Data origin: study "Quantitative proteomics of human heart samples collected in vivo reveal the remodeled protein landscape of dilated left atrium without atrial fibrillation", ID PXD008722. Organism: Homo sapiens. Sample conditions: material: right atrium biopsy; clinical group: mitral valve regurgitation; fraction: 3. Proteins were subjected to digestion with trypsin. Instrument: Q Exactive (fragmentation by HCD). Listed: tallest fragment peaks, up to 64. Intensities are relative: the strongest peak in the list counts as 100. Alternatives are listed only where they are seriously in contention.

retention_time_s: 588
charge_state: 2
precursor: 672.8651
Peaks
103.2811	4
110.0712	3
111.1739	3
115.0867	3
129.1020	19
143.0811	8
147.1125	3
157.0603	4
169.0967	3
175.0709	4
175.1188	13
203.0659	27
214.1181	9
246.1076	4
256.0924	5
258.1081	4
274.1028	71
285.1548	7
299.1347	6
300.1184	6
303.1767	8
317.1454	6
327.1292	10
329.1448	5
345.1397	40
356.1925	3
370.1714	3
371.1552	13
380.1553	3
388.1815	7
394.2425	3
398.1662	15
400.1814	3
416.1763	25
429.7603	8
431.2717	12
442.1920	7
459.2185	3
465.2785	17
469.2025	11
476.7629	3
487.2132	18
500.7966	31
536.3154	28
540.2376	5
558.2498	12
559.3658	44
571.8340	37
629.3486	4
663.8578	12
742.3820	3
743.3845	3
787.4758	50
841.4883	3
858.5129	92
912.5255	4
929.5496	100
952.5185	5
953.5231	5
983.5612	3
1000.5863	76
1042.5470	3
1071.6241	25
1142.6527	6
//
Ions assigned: 175.12: y1 +R; 303.18: y2 +Q; 431.27: y3 +K; 559.37: y4 +K; 787.48: y6 +LD; 394.24: y6++; 858.51: y7 +A; 429.76: y7++; 929.55: y8 +A; 465.28: y8++; 1000.59: y9 +A; 500.80: y9++; 1071.62: y10 +A; 536.32: y10++; 1142.65: y11 +A; 571.83: y11++; 629.35: y12++ +N(+0.98); 203.07: b2 +SN(+0.98); 274.10: b3 +A; 345.14: b4 +A; 416.18: b5 +A; 487.21: b6 +A; 558.25: b7 +A; 1042.55: b11; 841.49: y7-NH3; 912.53: y8-NH3; 983.56: y9-NH3; 256.09: b3-H2O; 327.13: b4-H2O; 398.17: b5-H2O; 469.20: b6-H2O; 540.24: b7-H2O; 175.07: a2; 246.11: a3; 317.15: a4; 388.18: a5; 459.22: a6; 663.86: parent-H2O++; 115.09: internal-AA-CO; 143.08: internal-AA; 214.12: internal-AAA; 258.11: internal-N(+0.98)AA; 285.15: internal-AAAA; 329.14: internal-N(+0.98)AAA
Top hit: SN(+0.98)AAAAALDKKQR
How sure: 0.99
Chemical formula: C55H97N19O20 | Mass error: -0.1 ppm | Backbone bonds with an ion: 11 of 12 | Residues the ladder does not order: L8-D9